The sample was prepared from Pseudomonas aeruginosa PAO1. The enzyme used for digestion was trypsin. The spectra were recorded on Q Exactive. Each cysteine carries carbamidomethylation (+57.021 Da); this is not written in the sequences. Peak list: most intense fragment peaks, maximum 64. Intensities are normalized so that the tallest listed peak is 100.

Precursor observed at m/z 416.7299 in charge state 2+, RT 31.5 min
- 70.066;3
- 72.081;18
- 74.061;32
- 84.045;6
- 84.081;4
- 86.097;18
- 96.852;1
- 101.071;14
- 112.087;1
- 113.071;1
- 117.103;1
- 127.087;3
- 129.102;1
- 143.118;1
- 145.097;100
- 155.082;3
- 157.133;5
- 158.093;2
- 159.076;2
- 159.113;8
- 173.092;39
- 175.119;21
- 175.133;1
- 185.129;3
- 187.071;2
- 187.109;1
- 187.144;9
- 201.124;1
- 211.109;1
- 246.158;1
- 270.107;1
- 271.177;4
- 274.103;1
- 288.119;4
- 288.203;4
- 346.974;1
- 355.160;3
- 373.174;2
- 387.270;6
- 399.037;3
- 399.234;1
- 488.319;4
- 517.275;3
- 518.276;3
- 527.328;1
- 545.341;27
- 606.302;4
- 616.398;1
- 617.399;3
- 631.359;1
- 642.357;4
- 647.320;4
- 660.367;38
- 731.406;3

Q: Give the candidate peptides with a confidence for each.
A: TADGTVIR (prob. 99%)

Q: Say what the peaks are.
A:
ion	m/z
imm V	72.08
a1	74.06
imm L/I	86.10
imm R-NH3	112.09
a2	145.10
b2-H2O	155.08
y1-NH3	158.09
int GT	159.08
b2	173.09
y1	175.12
int AD	187.07
int TV	201.12
b3-H2O	270.11
y2-NH3	271.18
int DGT	274.10
b3	288.12
y2	288.20
int DGTV	373.17
y3	387.27
y4	488.32
y5-H2O	527.33
y5	545.34
y6-H2O	642.36
y6	660.37
y7	731.41

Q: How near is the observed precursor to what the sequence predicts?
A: Referenced to the computed m/z of 416.7298, the error is +0.3 ppm.

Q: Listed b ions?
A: b2 and b3.

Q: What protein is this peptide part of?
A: Uncharacterized protein PA1579 (PA1579, Q9I3D8), residues 119 to 126.

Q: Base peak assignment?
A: m/z 145.097 represents a2, namely the first 2 residues (TA), charge 1+, minus CO.